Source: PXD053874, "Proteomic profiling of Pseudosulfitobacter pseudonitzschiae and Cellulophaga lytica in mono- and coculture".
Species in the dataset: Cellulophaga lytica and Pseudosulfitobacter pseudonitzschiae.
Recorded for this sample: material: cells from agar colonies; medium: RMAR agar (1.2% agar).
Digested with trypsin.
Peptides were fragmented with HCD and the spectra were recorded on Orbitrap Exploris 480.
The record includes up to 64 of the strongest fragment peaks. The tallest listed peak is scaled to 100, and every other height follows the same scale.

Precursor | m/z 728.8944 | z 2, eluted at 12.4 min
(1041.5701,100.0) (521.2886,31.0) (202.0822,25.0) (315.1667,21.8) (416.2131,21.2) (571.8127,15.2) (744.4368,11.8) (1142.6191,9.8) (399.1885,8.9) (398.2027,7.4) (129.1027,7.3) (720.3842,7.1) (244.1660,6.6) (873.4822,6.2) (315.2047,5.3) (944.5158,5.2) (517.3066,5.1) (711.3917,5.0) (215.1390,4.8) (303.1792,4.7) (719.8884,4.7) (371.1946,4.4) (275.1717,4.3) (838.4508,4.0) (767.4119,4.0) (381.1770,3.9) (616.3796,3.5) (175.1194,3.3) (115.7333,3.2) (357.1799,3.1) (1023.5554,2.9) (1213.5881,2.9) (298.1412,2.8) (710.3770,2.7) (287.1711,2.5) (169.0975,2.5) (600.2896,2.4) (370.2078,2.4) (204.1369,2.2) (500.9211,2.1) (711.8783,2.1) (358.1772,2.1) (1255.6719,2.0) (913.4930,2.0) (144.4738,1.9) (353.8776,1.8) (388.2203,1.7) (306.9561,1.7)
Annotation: y1-H2O at 129.1027, int. PA at 169.0975, b2 at 202.0822, y2 at 204.1369, int. LT at 215.1390, y3 at 275.1717, a3 at 287.1711, b3-NH3 at 298.1412, b3 at 315.1667, int. EGAV at 357.1799, a4 at 388.2203, b4-H2O at 398.2027, b4-NH3 at 399.1885, b4 at 416.2131, y5 at 517.3066, y11^2 at 521.2886, y12^2 at 571.8127, y6 at 616.3796, p-H2O^2 at 719.8884, p-NH3^2 at 720.3842, y8 at 744.4368, y9 at 873.4822, y10 at 944.5158, y11-H2O at 1023.5554, y11 at 1041.5701, y12 at 1142.6191
Putative peptide: SNLTPAEGAVNKAGK
Match probability: 0.99
Could also be: none in contention
PTMs: none
Molecular formula: C61H105N19O22
Theoretical neutral mass: 1455.7682 Da
Precursor mass error: +4.2 ppm
Matched intensity: 82%
Backbone bonds with an ion: 10 of 14
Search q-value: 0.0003
Protein: Large ribosomal subunit protein uL15 (rplO, F0RF11)
Position in protein: 4-18
Precursor neutral mass: 1455.774 Da